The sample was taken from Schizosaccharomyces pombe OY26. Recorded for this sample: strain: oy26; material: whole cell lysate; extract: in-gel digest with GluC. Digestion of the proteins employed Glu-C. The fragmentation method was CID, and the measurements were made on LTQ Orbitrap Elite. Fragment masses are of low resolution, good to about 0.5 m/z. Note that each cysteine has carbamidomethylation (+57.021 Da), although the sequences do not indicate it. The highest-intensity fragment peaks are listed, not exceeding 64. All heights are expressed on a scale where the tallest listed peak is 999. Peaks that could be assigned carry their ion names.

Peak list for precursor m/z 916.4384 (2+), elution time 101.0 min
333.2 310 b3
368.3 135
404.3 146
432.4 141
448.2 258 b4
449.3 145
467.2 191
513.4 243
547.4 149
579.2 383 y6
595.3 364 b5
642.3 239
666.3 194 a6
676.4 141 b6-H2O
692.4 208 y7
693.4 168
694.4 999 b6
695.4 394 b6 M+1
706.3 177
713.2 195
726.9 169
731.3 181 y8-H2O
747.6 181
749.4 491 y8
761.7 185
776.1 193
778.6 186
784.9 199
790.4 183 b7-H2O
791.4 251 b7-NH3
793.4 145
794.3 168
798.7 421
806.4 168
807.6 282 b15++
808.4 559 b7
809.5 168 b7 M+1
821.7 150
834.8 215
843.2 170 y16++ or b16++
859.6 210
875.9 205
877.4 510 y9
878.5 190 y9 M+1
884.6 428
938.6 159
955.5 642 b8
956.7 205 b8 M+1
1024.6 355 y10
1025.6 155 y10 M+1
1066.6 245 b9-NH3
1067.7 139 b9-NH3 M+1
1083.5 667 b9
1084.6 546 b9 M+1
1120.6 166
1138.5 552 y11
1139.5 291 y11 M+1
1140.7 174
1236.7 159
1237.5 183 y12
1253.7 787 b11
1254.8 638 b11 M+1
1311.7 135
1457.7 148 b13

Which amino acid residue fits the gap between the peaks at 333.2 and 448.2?
The observed gap, 115.0, agrees with the residue mass of aspartate (D), 115.0.

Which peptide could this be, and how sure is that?
FGKDFVNFQGLGM[Oxidation]GVAE
Conf.: 0.99

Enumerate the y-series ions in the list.
y6, y7, y8, y9, y10, y11 and y12.

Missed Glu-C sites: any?
No.

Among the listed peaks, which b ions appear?
b3, b4, b5, b6, b7, b8, b9, b11, b13 and b15.